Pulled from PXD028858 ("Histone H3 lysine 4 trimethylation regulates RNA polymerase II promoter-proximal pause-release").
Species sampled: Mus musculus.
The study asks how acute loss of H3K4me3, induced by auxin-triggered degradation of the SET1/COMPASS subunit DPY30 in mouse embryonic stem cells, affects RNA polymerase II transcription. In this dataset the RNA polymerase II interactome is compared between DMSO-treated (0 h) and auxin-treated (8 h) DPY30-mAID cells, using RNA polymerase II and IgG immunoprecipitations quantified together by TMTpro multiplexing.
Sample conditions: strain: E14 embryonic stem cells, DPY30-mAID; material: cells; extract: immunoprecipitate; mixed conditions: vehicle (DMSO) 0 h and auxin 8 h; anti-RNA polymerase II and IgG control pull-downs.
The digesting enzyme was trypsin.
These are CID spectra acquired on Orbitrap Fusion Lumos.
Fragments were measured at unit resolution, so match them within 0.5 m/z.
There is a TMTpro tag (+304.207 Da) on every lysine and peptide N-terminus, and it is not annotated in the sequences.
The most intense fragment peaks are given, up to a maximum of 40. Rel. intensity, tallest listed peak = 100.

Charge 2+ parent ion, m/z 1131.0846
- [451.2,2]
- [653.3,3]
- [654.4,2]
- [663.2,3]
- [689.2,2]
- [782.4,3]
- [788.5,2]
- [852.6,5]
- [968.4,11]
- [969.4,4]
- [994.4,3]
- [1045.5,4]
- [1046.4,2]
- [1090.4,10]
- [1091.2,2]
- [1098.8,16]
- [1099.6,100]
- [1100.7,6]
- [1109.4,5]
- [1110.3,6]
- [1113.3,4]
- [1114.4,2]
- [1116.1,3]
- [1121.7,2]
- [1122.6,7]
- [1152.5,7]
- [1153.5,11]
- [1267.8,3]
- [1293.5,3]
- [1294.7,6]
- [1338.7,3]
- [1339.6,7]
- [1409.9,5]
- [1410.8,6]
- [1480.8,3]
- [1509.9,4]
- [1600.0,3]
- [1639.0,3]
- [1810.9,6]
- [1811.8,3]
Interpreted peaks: y1 at 451.2, y2 at 653.3, y3 at 782.4, y5 at 968.4, y8 at 1267.8, y9 at 1338.7, b5 at 852.6, b7 at 994.4, b8 at 1109.4, b10 at 1293.5, b14 at 1810.9, y5 isotope at 969.4, b14 isotope at 1811.8
Assignment: M(+15.99)ATEVAADALGEEW(+15.99)K (fairly high)
Modified residues: oxidation on M1 and oxidation on W14 | Elemental formula: C86[13C]14H159N19[15N]4O33S | Backbone bonds with an ion: 8 of 14 | Protein: Small ribosomal subunit protein eS6 (Rps6, P62754) | Taxon: Mus musculus | Observed mass: 2260.155 Da | Residues whose order the peaks leave open: M1-V5, A9-L10, G11-E12